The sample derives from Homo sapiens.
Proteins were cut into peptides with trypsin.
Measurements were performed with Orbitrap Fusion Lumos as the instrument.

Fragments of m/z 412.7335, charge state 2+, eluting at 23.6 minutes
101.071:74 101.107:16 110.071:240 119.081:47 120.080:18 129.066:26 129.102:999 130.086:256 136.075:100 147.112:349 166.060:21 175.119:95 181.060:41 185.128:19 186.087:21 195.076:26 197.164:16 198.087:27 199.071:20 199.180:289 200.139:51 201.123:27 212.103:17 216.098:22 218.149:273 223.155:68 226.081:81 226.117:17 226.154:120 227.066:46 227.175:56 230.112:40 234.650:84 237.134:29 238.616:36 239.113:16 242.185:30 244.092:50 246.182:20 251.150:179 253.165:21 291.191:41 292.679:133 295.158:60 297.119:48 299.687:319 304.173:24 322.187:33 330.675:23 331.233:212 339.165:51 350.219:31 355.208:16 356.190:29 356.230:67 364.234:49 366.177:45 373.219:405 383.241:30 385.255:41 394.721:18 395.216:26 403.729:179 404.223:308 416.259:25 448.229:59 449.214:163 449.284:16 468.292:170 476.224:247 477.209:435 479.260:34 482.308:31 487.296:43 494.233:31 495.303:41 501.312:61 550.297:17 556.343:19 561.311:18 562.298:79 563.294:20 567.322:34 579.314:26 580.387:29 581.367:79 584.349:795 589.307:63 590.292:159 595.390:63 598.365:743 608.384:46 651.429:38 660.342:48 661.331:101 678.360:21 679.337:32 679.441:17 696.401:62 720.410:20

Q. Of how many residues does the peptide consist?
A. Residues: 7.

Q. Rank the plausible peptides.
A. QDIHLAK
P(correct): 99%

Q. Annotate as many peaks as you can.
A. [(101.071, "a1"), (101.107, "Imm-K"), (110.071, "Imm-H"), (129.102, "y1-H2O"), (130.086, "y1-NH3"), (147.112, "y1"), (200.139, "y2-H2O"), (201.123, "y2-NH3"), (216.098, "a2"), (218.149, "y2"), (226.081, "b2-H2O"), (227.066, "b2-NH3"), (234.650, "y4²⁺"), (238.616, "b4-H2O²⁺"), (244.092, "b2"), (291.191, "y5²⁺"), (295.158, "b5-H2O²⁺"), (322.187, "internal-HLA"), (330.675, "b6-H2O²⁺"), (331.233, "y3"), (339.165, "b3-H2O"), (364.234, "internal-IHL"), (366.177, "internal-DIH"), (403.729, "p-H2O²⁺"), (404.223, "p-NH3²⁺"), (468.292, "y4"), (476.224, "b4-H2O"), (477.209, "b4-NH3"), (479.260, "internal-DIHL"), (494.233, "b4"), (589.307, "b5-H2O"), (590.292, "b5-NH3"), (660.342, "b6-H2O"), (661.331, "b6-NH3"), (678.360, "b6"), (696.401, "y6")]

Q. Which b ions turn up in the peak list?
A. b2, b4 and b6.

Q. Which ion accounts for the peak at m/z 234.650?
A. The peak at m/z 234.650 is the ion y4²⁺, which here means the last 4 residues (HLAK), charge 2+.